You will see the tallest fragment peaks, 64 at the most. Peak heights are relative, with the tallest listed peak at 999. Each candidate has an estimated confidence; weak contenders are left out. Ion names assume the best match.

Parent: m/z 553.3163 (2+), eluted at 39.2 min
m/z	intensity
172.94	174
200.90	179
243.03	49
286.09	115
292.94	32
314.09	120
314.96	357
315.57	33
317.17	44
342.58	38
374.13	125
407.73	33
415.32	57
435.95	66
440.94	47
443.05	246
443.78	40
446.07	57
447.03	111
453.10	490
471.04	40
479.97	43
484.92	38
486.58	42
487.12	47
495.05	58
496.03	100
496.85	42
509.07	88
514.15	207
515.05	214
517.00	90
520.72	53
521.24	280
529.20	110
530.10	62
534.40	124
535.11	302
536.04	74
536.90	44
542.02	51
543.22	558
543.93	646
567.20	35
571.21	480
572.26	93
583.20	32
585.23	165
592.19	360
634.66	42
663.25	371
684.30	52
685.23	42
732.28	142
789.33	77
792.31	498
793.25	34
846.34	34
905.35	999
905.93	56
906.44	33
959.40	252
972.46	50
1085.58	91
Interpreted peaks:
172.94: b2
243.03: y2-NH3
286.09: b3
374.13: y3
514.15: b5
521.24: y4
543.93: precursor-H2O++
567.20: b6-H2O
585.23: b6
592.19: y5
732.28: b7
846.34: b8
959.40: b9
Possible peptides:
- TALVEAFNLK (prob. 0.99)
Formula: C51H84N12O15
Precursor error: +0.1 ppm
Explained intensity: 27%
Neutral mass: 1104.618 Da
Residues the ladder does not order: T1-A2, V4-E5

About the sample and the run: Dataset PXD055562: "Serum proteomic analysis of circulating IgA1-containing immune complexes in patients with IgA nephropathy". The sample is from Homo sapiens. Sample details: material: blood serum; extract: monomeric IgA1 fraction. Protease for the digest: trypsin. MS instrument: LTQ Orbitrap Velos. Expect fragment mass errors of up to 0.5 m/z.